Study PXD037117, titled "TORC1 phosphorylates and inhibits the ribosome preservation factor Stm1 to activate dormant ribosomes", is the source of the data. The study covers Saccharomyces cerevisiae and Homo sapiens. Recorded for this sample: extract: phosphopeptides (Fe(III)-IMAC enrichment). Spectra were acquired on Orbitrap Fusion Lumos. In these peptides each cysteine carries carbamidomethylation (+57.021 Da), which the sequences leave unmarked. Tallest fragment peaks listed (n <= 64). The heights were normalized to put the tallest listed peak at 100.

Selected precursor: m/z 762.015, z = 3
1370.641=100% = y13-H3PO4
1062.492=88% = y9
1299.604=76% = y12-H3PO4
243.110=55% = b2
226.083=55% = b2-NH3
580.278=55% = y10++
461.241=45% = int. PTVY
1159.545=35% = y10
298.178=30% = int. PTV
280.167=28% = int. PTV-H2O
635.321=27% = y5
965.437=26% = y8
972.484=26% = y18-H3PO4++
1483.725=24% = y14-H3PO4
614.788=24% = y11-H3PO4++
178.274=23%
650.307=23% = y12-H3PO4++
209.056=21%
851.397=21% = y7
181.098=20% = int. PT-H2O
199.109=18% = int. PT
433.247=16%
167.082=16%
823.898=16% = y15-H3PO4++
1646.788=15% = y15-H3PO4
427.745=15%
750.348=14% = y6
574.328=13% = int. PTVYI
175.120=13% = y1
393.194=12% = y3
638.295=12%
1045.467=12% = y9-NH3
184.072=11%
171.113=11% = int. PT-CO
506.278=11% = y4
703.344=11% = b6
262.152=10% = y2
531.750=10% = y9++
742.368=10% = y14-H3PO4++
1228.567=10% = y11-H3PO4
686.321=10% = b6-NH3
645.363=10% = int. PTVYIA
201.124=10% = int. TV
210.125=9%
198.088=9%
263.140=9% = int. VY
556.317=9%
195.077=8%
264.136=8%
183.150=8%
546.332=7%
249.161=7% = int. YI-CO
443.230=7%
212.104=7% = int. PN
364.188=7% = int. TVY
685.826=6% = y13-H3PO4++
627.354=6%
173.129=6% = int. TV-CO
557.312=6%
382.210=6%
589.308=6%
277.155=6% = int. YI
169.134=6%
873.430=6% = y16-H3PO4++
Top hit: NQPTVYIAAS(ph)PPNTDELMSR - high, 99%
Modifications: phosphorylation on S10
Formula: C94H151N26O36PS
Monoisotopic mass: 2283.0243 Da
Intensity explained: 83%
Precursor neutral mass: 2283.023 Da